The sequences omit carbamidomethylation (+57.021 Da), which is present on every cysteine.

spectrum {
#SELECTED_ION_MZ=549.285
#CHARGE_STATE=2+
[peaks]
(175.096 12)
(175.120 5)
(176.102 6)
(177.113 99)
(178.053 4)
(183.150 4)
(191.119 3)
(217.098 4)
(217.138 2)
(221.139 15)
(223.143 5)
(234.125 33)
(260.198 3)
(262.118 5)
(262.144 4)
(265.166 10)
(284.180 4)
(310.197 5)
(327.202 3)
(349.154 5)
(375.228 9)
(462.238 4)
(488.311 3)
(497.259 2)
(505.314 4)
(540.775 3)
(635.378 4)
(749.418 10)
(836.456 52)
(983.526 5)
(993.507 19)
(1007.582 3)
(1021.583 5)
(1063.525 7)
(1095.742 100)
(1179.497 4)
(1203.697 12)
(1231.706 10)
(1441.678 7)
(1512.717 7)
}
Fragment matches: y2+ +DK = 262.144, y3+ +L = 375.228, y4+ +I = 488.311, y5+ +F = 635.378, y6+ +N = 749.418, y7+ +S = 836.456, y8+ +F = 983.526, b2+ +NF = 262.118, b3+ +S = 349.154, a2+ = 234.125, precursor-NH3++ = 540.775, int SNFI = 462.238
Hits: {"NFSNFILDK": "99%"}
PTMs: none
Formula: C51H76N12O15
Calculated mass: 1096.5553 Da
Matched intensity: 27%
Cleavages seen: 7 of 8
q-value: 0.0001
Organism: Homo sapiens
Observed mass: 1096.555 Da
Stretches of unproven order: D8-K9

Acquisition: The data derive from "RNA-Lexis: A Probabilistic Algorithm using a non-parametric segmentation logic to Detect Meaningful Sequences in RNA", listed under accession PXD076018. The material is from Homo sapiens. Protein cleavage by trypsin. MS instrument: Orbitrap Exploris 480. These are deconvoluted peaks, so an ion of higher charge, the precursor included, can appear at its 1+ m/z.